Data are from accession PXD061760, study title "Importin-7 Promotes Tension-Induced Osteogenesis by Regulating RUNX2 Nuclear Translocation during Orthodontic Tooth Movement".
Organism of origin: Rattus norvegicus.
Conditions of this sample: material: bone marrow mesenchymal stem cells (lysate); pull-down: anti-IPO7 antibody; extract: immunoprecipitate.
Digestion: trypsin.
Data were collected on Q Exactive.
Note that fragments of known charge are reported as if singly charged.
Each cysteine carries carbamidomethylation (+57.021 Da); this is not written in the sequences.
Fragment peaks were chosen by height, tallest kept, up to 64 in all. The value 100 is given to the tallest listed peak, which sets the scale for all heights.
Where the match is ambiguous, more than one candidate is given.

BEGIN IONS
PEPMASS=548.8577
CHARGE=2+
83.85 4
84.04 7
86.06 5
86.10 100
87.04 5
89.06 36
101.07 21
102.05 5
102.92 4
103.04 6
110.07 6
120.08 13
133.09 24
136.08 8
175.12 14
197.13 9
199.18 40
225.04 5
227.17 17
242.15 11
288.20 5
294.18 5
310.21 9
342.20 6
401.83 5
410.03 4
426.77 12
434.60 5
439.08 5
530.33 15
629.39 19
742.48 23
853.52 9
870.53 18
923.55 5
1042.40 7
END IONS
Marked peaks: 84.04 immonium E-H2O, 86.10 immonium L/I, 101.07 immonium Q, 102.05 immonium E, 175.12 y1, 199.18 a2, 227.17 b2, 242.15 int. LQ, 288.20 y2, 342.20 int. LVE, 426.77 y7-H2O++, 530.33 y4, 629.39 y5, 742.48 y6, 853.52 y7-NH3, 870.53 y7
Proposed sequence: LLQLVEILR, probability 99%
PTMs: none; Calculated mass: 1095.7016 Da; Cleavages seen: 6 of 8; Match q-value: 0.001; Organism: Rattus norvegicus; Measured neutral mass: 1095.701 Da; Peptide ends: one end was not made by the enzyme; Order not fixed by the main ion series: E6-I7